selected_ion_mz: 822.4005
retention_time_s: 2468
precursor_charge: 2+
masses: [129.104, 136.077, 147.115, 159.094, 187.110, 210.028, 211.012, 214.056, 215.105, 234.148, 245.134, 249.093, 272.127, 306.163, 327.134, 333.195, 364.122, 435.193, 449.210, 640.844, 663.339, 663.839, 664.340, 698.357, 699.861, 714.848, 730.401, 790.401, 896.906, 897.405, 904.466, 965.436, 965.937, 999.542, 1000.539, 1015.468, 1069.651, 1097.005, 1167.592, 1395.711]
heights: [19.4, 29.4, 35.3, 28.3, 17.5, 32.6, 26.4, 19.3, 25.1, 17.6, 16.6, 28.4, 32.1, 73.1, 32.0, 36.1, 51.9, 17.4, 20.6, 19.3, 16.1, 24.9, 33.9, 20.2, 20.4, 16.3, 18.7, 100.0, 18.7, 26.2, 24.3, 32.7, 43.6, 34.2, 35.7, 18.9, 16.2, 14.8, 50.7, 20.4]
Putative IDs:
  TM[Oxidation]DIGGDKNLSYWK (90%)
Elemental formula: C72H110N18O24S
Theoretical neutral mass: 1642.7661 Da
Error: +12.4 ppm
Precursor neutral mass: 1642.786 Da
Residues whose order the peaks leave open: T1-M2, G5-Y12
Matched peaks: 129.104 [y1-H2O+]; 136.077 [Imm-Y]; 147.115 [y1+]; 159.094 [Imm-W]; 249.093 [b2+]; 333.195 [y2+]; 364.122 [b3+]; 640.844 [y11++]; 698.357 [y12++]; 790.401 [precursor-CH4SO++]; 1167.592 [y10+]; 1395.711 [y12+]

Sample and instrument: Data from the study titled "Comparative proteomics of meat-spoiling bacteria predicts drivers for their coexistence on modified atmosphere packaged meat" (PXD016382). Digestion: trypsin. Instrument: Q Exactive HF-X, HCD.